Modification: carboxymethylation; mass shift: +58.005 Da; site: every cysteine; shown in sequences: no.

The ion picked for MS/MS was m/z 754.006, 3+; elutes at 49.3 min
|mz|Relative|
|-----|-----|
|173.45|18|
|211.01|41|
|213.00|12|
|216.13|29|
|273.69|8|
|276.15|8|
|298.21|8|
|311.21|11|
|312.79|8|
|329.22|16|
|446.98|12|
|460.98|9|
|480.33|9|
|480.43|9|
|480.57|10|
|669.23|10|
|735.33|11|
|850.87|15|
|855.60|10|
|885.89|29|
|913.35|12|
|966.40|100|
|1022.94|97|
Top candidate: SKICANVFCGAGRECAVTEK, possible
Peaks accounted for:
216.13  b2
276.15  y2
311.21  b3-H2O
329.22  b3
885.89  y16++
966.40  y17++
1022.94  y18++

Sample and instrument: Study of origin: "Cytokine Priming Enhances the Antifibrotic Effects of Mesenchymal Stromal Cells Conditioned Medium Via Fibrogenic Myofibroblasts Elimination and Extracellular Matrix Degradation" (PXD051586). Origin (species): Homo sapiens. Recorded for this sample: strain: adipose-derived mesenchymal stromal cells; material: conditioned medium; treatment: none (resting); extract: proteins retained on 3 kDa filter. Protein cleavage by trypsin. MS/MS acquired on Orbitrap Fusion.